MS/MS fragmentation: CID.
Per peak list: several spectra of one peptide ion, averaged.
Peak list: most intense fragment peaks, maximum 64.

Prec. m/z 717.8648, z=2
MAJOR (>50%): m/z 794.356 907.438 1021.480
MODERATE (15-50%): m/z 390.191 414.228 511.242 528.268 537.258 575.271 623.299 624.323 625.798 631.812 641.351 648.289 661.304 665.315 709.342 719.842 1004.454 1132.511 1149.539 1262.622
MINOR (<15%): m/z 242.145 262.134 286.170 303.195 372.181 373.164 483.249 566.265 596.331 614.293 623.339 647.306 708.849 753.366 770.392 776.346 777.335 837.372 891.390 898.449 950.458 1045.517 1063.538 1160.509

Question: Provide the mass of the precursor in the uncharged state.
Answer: Multiplying (m/z − 1.00728) by 2 gives a neutral mass of 1433.715 Da.

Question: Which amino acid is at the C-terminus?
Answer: Residue: lysine (K).

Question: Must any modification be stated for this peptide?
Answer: None.

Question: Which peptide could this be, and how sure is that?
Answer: TALQNLEQFQDK
Estimated probability: 99%

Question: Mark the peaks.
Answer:
int. LQ	242.15
y2	262.13
b3	286.17
y3-H2O	372.18
y3-NH3	373.16
y3	390.19
b4	414.23
y8²⁺	511.24
b5	528.27
y4	537.26
y9-H2O²⁺	566.27
y9²⁺	575.27
y10-NH3²⁺	623.30
b6-H2O	623.34
b6-NH3	624.32
y10²⁺	631.81
b6	641.35
y5-H2O	647.31
y5-NH3	648.29
y5	665.32
p-H2O²⁺	708.85
p-NH3²⁺	709.34
b7-NH3	753.37
b7	770.39
y6-H2O	776.35
y6-NH3	777.34
y6	794.36
b8	898.45
y7	907.44
y8-NH3	1004.45
y8	1021.48
b9	1045.52
y9-NH3	1132.51
y9	1149.54
y10	1262.62

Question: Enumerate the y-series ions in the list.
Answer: y2, y3, y4, y5, y6, y7, y8, y9 and y10.

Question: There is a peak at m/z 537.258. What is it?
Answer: m/z 537.258 is assigned as y4, that is, the last 4 residues (FQDK), charge 1+.

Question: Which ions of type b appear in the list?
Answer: b3, b4, b5, b6, b7, b8 and b9.